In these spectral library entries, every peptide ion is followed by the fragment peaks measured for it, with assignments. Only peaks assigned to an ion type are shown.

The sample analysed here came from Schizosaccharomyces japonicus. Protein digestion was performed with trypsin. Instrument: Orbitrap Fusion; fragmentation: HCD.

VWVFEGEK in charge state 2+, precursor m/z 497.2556
147.113 1 y1
159.092 4 immonium W
219.150 1 int(VF-CO)
247.143 1 int(VF)
258.160 21 a2
276.157 1 y2
277.118 1 int(FE)
286.155 22 b2
316.115 1 int(EGE)
333.177 12 y3
334.139 1 int(FEG)
376.186 1 int(VFE)
385.224 1 b3
439.209 4 y7-NH3++
439.710 4 y7-NH3++ iso1
444.209 3 y4-H2O
447.724 1 y7++
448.225 1 y7++ iso1
462.219 11 y4
463.185 2 int(FEGE)
591.275 1 y5-H2O
609.288 37 y5
690.348 2 y6-H2O
708.356 100 y6
894.434 30 y7
Match confidence: 99%